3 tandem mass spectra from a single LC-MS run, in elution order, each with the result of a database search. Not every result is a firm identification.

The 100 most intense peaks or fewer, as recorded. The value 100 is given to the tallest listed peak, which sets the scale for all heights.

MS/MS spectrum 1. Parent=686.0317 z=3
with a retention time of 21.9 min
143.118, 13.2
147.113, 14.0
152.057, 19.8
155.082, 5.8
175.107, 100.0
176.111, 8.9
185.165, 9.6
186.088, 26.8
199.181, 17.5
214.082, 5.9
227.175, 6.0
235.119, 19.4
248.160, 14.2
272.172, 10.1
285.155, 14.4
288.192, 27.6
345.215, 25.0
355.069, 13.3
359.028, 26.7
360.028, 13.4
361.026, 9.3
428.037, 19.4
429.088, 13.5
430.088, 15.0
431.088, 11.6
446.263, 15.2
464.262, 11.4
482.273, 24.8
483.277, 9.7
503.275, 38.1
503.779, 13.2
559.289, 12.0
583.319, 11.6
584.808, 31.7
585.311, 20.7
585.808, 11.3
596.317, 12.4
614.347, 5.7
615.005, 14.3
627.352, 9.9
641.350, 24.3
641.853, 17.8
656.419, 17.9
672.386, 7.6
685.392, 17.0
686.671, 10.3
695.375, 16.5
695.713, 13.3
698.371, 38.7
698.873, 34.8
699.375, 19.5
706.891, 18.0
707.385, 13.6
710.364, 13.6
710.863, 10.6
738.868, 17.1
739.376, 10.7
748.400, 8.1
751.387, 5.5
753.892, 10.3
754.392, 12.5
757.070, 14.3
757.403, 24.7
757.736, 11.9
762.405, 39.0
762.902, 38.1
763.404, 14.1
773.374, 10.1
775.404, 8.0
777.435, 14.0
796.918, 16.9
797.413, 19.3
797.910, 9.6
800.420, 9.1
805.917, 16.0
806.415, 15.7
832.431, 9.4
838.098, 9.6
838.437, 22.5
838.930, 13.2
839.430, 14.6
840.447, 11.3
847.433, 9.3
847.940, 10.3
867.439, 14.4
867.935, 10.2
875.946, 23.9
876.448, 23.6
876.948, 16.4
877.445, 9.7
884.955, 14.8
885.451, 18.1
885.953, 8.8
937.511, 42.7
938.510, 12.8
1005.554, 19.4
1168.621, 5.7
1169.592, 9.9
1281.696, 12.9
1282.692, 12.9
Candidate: unknown

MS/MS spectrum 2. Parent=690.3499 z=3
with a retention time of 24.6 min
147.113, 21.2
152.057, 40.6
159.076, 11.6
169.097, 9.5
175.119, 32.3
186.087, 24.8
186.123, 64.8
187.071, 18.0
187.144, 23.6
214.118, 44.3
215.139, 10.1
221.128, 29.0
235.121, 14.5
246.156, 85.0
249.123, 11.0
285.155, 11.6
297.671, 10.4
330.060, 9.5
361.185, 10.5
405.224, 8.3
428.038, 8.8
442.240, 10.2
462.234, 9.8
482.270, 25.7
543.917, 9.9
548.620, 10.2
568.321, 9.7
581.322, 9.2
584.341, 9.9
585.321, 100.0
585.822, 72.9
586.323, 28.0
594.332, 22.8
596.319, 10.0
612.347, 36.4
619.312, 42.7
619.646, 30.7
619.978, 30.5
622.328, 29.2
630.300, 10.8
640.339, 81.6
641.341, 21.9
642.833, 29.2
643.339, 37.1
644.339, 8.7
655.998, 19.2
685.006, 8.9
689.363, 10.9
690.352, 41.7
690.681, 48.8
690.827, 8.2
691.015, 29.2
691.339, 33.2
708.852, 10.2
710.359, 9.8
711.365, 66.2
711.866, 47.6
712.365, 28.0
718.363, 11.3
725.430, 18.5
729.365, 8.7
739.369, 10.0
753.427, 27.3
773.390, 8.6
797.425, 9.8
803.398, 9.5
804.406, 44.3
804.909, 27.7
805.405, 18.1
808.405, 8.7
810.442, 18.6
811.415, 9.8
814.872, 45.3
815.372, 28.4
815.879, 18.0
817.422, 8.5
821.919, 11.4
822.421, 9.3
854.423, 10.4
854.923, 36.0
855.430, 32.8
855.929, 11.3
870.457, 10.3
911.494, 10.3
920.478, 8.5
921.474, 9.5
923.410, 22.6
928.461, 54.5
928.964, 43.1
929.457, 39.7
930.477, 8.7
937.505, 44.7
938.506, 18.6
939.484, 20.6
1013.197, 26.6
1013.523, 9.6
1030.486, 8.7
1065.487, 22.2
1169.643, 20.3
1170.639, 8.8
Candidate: NVFTWHDPAALVGGGESRR
Estimated confidence: high, 99%
Modified residues: none | Elemental formula: C91H137N29O27 | Bonds covered: 9 of 18 | Taxon: Caulobacter vibrioides | Cleavage: one end was not made by the enzyme
Identified fragments: y1 = 175.119, a2 = 186.123, b2 = 214.118, b3 = 361.185, b4 = 462.234, y12^2+ = 585.321, y12^2+ iso1 = 585.822, y12^2+ iso2 = 586.323, y17^3+ = 619.312, y17^3+ iso1 = 619.646, y17^3+ iso2 = 619.978, b5-H2O = 630.300, y13^2+ = 642.833, y13^2+ iso1 = 643.339, precursor^3+ = 690.352, precursor^3+ iso1 = 690.681, precursor^3+ iso2 = 691.015, y14^2+ = 711.365, y14^2+ iso1 = 711.866, y14^2+ iso2 = 712.365, y7 = 718.363, y15^2+ = 804.406, y15^2+ iso1 = 804.909, y15^2+ iso2 = 805.405, y8 = 817.422, y16^2+ = 854.923, y16^2+ iso1 = 855.430, y16^2+ iso2 = 855.929, y17^2+ = 928.461, y17^2+ iso1 = 928.964, y17^2+ iso2 = 929.457, y12 = 1169.643, y12 iso1 = 1170.639

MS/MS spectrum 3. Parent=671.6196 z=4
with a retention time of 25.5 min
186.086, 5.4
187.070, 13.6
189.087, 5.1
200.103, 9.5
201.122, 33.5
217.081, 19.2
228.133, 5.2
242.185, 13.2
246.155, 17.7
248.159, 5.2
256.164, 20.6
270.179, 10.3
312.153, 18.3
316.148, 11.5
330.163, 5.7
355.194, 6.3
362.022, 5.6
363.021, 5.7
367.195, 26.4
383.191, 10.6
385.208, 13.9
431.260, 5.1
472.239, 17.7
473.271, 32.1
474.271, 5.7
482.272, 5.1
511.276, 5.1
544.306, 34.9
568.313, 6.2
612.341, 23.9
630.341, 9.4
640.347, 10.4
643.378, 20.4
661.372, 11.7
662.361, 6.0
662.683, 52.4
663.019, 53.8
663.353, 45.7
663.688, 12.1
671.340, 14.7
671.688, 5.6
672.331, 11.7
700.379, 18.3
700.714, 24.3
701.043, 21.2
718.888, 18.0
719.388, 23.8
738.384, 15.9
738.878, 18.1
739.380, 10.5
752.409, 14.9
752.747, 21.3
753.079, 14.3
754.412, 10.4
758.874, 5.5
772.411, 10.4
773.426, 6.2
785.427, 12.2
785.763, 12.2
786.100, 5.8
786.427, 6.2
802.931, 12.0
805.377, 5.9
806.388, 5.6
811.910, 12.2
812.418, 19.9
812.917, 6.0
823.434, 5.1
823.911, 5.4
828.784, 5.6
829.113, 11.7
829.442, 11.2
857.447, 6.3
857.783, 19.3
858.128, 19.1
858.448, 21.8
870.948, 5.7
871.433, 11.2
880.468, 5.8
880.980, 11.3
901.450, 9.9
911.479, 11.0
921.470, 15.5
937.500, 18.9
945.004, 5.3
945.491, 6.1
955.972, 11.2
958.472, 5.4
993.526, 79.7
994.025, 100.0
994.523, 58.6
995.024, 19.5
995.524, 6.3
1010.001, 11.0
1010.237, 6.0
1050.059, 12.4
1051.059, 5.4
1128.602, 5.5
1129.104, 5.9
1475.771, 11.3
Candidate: ISEVK[Formyl]LPEGVKPAMDRDFVIANVK
Estimated confidence: fairly high, 90%
Modified residues: formylation on K5 | Elemental formula: C120H199N31O36S | Bonds covered: 13 of 23 | Taxon: Caulobacter vibrioides
Identified fragments: b2 = 201.122, b3-H2O = 312.153, int SEV = 316.148, b3 = 330.163, int EVK[Formyl]-H2O = 367.195, int PEGV = 383.191, int EVK[Formyl] = 385.208, y4 = 431.260, int SEVK[Formyl] = 472.239, y15^3+ = 568.313, y17^3+ = 630.341, y18^3+ = 662.683, y18^3+ iso1 = 663.019, y18^3+ iso2 = 663.353, y18^3+ iso3 = 663.688, y19^3+ = 700.379, y19^3+ iso1 = 700.714, y19^3+ iso2 = 701.043, y13^2+ = 738.384, y20^3+ = 752.409, y20^3+ iso1 = 752.747, y20^3+ iso2 = 753.079, b14^2+ = 754.412, y21^3+ = 785.427, y21^3+ iso1 = 785.763, y21^3+ iso2 = 786.100, y21^3+ iso3 = 786.427, b15-H2O^2+ = 802.931, b15^2+ = 811.910, b15^2+ iso1 = 812.418, b15^2+ iso2 = 812.917, y23^3+ = 857.447, y16^2+ = 880.468, b16-H2O^2+ = 880.980, y17^2+ = 945.004, y18^2+ = 993.526, y18^2+ iso1 = 994.025, y18^2+ iso2 = 994.523, y18^2+ iso3 = 995.024, y19^2+ = 1050.059, y13 = 1475.771

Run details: The sample comes from Caulobacter vibrioides NA1000. Protein digestion was performed with trypsin. Acquisition details: instrument Q Exactive, fragmentation HCD.